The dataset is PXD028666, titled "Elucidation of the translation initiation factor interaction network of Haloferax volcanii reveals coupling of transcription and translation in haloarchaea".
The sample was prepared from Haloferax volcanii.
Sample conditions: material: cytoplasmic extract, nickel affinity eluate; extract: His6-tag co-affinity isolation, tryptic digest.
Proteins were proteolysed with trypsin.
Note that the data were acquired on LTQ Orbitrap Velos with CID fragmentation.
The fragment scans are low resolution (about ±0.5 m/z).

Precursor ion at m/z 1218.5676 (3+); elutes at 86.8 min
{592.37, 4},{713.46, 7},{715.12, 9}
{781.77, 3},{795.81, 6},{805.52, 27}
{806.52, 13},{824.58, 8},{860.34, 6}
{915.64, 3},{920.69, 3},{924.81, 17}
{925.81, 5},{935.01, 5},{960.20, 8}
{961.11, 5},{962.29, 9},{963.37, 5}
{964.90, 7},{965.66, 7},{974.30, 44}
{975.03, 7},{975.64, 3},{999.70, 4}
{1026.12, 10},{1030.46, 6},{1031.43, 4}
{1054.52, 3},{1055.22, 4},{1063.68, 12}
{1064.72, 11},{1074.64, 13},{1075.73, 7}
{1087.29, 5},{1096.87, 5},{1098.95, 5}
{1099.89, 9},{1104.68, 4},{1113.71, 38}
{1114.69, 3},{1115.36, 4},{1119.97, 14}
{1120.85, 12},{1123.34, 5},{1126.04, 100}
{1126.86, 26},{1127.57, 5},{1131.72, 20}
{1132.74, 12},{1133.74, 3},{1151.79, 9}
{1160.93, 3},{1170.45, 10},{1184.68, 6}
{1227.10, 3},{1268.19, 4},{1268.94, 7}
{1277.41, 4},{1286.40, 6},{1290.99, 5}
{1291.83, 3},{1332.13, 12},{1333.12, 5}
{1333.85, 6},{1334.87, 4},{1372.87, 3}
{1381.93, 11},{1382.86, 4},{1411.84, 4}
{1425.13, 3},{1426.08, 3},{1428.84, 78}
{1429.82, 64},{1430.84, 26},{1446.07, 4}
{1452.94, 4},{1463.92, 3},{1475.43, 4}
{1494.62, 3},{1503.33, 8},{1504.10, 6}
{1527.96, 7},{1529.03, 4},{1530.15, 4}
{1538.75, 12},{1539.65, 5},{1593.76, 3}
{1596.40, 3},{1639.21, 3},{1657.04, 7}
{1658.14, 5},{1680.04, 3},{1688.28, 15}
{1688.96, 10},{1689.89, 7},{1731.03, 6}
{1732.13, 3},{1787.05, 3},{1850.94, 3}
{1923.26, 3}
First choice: no confident match
Observed mass: 3652.681 Da